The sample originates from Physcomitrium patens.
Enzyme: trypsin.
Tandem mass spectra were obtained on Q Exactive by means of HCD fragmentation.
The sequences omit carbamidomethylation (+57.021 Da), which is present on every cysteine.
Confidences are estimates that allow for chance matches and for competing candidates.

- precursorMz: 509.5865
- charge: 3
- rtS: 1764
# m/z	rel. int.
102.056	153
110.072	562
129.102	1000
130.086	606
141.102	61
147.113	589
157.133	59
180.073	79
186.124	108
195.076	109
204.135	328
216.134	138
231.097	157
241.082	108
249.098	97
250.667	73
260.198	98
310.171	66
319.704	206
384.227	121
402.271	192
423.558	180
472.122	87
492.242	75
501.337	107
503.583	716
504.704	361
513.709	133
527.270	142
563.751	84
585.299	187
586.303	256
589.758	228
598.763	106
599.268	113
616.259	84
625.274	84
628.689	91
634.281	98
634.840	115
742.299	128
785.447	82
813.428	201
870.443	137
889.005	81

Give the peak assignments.
mz,ion
147.113,y1
260.198,y2
402.271,y4
501.337,y5
319.704,y6^2
384.227,y7^2
527.270,y10^2
634.840,y12^2
423.558,y12^3
513.709,b9^2
598.763,b11^2
634.281,b12^2
129.102,y1-H2O
130.086,y1-NH3
241.082,b2-H2O
742.299,b7-H2O
504.704,b9-H2O^2
589.758,b11-H2O^2
625.274,b12-H2O^2
102.056,a1
231.097,a2
503.583,parent-H2O^3
186.124,internal KG
216.134,internal SK
110.072,immonium H
599.268,b11^2 iso1

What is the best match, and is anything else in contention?
EESKGNDEHVAAIK
P(correct): 99%